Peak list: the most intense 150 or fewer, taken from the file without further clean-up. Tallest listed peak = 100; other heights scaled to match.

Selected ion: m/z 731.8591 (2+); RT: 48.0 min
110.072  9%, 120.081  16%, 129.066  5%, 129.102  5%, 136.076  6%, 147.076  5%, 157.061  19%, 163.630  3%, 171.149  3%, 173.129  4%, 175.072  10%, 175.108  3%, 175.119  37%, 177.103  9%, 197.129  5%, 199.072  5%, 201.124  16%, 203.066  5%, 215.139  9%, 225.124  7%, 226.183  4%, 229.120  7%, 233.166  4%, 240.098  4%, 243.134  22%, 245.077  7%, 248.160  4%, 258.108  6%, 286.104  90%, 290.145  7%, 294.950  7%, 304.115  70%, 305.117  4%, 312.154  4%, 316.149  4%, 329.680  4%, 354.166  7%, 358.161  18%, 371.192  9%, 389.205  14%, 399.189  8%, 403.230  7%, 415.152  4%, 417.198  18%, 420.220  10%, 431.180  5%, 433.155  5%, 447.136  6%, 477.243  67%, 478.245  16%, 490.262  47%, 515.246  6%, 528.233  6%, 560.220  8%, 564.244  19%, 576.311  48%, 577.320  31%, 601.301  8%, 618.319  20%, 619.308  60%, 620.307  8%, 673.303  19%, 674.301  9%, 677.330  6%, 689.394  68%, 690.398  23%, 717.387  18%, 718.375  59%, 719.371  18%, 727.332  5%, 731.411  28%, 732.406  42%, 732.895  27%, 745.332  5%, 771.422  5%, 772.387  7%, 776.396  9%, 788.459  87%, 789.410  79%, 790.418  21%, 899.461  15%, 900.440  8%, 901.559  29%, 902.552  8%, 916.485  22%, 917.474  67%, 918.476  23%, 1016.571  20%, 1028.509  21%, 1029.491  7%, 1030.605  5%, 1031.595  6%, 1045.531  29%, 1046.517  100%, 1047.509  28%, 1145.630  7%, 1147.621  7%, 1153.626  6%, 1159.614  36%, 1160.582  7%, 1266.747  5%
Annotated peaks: 175.119 [y1]; 290.145 [y2]; 403.230 [y3]; 490.262 [y4]; 619.308 [y5]; 718.375 [y6]; 789.410 [y7]; 917.474 [y8]; 1046.517 [y9]; 1159.614 [y10]; 175.072 [b2]; 304.115 [b3]; 417.198 [b4]; 745.332 [b7]; 601.301 [y5-18]; 772.387 [y7-17]; 899.461 [y8-18]; 900.440 [y8-17]; 1028.509 [y9-18]; 1029.491 [y9-17]; 515.246 [y9-17(2+)]; 157.061 [b2-18]; 286.104 [b3-18]; 399.189 [b4-18]; 528.233 [b5-18]; 727.332 [b7-18]; 147.076 [a2]; 389.205 [a4]; 173.129 [internal SL-28]; 201.124 [internal SL]; 215.139 [internal EI-28]; 225.124 [internal EI-18]; 229.120 [internal VQ(+0.98)]; 240.098 [internal EQ-18]; 243.134 [internal EI]; 258.108 [internal EQ]; 316.149 [internal VQ(+0.98)S]; 371.192 [internal IEQ]; 305.117 [b3 iso1]; 620.307 [y5 iso1]; 790.418 [y7 iso1]; 918.476 [y8 iso1]
Sequence: SSEIEQAVQ(+0.98)SLDR - very high
Modifications: deamidation on Q9
Protein: Actin-related protein 2/3 complex subunit 5-like protein (ARPC5L, Q9BPX5)
Residues: 90-102
Taxon: Homo sapiens
Order taken from the database: none

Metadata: Sample origin: Homo sapiens. Cleavage enzyme: trypsin. Acquired with HCD fragmentation.